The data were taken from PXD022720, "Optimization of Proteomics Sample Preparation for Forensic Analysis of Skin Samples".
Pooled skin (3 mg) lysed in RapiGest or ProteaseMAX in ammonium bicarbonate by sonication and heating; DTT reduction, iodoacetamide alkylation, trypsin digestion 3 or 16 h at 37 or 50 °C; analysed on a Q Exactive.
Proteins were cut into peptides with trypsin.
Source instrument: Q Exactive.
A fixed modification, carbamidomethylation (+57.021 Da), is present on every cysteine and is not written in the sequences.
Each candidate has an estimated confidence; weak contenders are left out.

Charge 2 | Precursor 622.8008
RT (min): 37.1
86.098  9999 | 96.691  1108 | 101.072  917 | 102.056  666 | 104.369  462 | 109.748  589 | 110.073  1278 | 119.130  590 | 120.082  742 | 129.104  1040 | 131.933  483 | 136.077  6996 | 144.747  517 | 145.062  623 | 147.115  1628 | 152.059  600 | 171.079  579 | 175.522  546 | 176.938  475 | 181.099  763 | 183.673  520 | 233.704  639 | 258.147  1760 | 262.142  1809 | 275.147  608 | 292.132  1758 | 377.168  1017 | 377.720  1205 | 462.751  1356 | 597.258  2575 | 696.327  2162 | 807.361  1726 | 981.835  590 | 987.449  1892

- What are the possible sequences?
  * SGIYQVGYDDK [high]

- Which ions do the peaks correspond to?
  86.098 immonium L/I, 136.077 immonium Y, 597.258 y(5), 696.327 y(6), 987.449 y(8), 262.142 y(2), 258.147 b(3), 292.132 internal-YQ, 807.361 y(7)-NH3, 147.115 y(1), 129.104 y(1)-H2O, 377.168 y(3), 101.072 immonium Q, 145.062 b(2)